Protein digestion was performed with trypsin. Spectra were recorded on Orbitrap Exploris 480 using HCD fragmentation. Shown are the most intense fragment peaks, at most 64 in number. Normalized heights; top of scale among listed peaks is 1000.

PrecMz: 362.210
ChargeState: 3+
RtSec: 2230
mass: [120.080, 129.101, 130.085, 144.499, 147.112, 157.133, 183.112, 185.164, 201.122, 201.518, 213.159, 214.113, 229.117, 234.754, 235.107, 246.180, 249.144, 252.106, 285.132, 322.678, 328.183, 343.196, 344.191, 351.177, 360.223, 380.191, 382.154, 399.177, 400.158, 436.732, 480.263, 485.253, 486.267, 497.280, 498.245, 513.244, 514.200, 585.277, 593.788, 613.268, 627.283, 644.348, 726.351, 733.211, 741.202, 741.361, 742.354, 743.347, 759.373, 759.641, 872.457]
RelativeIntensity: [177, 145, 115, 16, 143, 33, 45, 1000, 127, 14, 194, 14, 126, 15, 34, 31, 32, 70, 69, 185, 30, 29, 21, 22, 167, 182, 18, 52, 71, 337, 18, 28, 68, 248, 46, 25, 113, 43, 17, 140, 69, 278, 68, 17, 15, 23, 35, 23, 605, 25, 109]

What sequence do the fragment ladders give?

Neutral precursor mass: 1083.608 Da, from m/z 362.210 at charge 3+.

y series, read from the C-terminus, beginning at water plus a proton (19.018):
y1 147.112: +128.094 = K
y2 246.180: +99.068 = V
y3 360.223: +114.043 = N
y4 497.280: +137.057 = H
y5 644.348: +147.068 = F
y6 759.373: +115.025 = D
y7 872.457: +113.084 = L/I
Last y -> MH+ (whole peptide): 212.16 = a mass that would fit L/I + V

Sequence with mass gaps: <212.16>LDFHNVK. Each L may be isoleucine.

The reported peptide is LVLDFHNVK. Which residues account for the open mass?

LV accounts for the 212.16 gap (calc. 212.152).
Its calculated mass is 1083.608 Da, and the precursor gives 1083.608.

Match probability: 0.99
Fragment matches: [(147.112, "y1"), (246.180, "y2"), (360.223, "y3"), (497.280, "y4"), (249.144, "y4^2"), (644.348, "y5"), (322.678, "y5^2"), (759.373, "y6"), (380.191, "y6^2"), (872.457, "y7"), (436.732, "y7^2"), (486.267, "y8^2"), (213.159, "b2"), (129.101, "y1-H2O"), (130.085, "y1-NH3"), (343.196, "y3-NH3"), (741.361, "y6-H2O"), (742.354, "y6-NH3"), (185.164, "a2"), (201.122, "internal LD-CO"), (229.117, "internal LD"), (252.106, "internal HN"), (285.132, "internal FH"), (328.183, "internal VLD"), (351.177, "internal HNV"), (399.177, "internal FHN"), (400.158, "internal DFH"), (498.245, "internal FHNV"), (513.244, "internal LDFH"), (514.200, "internal DFHN"), (120.080, "Imm-F")]